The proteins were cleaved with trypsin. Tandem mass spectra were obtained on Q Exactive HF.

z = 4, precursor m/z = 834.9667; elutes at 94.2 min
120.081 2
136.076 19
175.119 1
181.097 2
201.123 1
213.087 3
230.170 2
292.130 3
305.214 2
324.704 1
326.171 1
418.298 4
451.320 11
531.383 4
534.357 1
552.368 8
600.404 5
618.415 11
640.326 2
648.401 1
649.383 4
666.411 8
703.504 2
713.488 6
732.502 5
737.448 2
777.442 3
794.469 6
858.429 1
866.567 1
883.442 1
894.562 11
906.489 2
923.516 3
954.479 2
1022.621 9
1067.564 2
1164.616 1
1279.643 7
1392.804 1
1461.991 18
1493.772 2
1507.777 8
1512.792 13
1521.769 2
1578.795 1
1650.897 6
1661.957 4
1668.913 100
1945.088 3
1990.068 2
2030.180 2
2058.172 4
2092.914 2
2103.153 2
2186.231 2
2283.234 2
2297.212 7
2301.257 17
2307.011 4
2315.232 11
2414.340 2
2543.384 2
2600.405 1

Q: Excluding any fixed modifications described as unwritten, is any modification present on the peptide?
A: Yes, list a TMTpro tag on the N-terminus and a TMTpro tag on K24.

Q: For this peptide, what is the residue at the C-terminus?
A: Lysine, K.

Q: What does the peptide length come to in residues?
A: Residue count: 24.

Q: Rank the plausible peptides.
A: [TMTpro]-LLSLYQPDLASRPWIQDIEGANTK[TMTpro] - 99%

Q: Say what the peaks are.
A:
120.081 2 ?
136.076 19 immonium Y
175.119 1 ?
181.097 2 ?
201.123 1 int(LS)
213.087 3 int(PD)
230.170 2 ?
292.130 3 int(YQ)
305.214 2 intact tag
324.704 1 y3-H2O++
326.171 1 int(PDL)
418.298 4 b1
451.320 11 y1
531.383 4 b2
534.357 1 y2-H2O
552.368 8 y2
600.404 5 b3-H2O
618.415 11 b3
640.326 2 ?
648.401 1 y3-H2O
649.383 4 y3-NH3
666.411 8 y3
703.504 2 ?
713.488 6 b4-H2O
732.502 5 ?
737.448 2 y4
777.442 3 y5-NH3
794.469 6 y5
858.429 1 ?
866.567 1 a5
883.442 1 ?
894.562 11 b5
906.489 2 y6-NH3
923.516 3 y6
954.479 2 ?
1022.621 9 b6
1067.564 2 ?
1164.616 1 ?
1279.643 7 ?
1392.804 1 ?
1461.991 18 ?
1493.772 2 ?
1507.777 8 ?
1512.792 13 ?
1521.769 2 ?
1578.795 1 ?
1650.897 6 ?
1661.957 4 b12
1668.913 100 ?
1945.088 3 b14
1990.068 2 y15
2030.180 2 a15
2058.172 4 b15
2092.914 2 ?
2103.153 2 y16
2186.231 2 b16
2283.234 2 b17-H2O
2297.212 7 y18-H2O
2301.257 17 b17
2307.011 4 ?
2315.232 11 y18
2414.340 2 b18
2543.384 2 b19
2600.405 1 b20

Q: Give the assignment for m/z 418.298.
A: The peak at m/z 418.298 is the ion b1, which here means the first residue (L), charge 1+.

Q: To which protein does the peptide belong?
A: Semaphorin 4B (Sema4b, F1LSV0), residues 670 to 693.